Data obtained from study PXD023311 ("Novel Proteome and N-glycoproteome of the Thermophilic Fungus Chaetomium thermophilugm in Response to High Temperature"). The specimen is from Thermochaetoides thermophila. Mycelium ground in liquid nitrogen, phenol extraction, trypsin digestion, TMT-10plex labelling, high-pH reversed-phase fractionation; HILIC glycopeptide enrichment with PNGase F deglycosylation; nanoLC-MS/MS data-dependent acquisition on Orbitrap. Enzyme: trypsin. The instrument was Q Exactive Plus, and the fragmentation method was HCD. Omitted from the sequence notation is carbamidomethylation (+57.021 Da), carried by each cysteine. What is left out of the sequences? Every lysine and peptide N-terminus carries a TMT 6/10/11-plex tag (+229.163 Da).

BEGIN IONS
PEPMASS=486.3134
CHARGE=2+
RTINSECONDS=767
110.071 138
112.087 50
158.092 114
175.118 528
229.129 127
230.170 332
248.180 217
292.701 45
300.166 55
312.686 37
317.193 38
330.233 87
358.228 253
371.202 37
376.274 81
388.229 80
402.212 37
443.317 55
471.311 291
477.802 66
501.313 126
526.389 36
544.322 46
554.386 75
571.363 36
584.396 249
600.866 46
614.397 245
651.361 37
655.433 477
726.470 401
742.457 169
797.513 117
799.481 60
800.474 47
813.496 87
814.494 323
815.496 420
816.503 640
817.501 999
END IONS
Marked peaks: 175.118 [y1], 317.193 [y3], 388.229 [y4], 501.313 [y5], 614.397 [y6], 358.228 [b1], 471.311 [b2], 584.396 [b3], 655.433 [b4], 726.470 [b5], 797.513 [b6], 158.092 [y1-NH3], 229.129 [y2-NH3], 300.166 [y3-NH3], 371.202 [y4-NH3], 330.233 [a1], 443.317 [a2], 477.802 [parent-NH3 2+], 112.087 [immonium R-NH3], 230.170 [cleaved tag]
Hits: {"QIIAAAR": "90%", "QLLAAAR": "10%"}
Modified residues: only the fixed ones; Molecular formula: C40[13C]4H79N12[15N]O11; Monoisotopic mass: 970.6127 Da; Mass error: -0.4 ppm; Matched intensity: 51%; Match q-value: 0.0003; Observed mass: 970.612 Da; Order taken from the database: none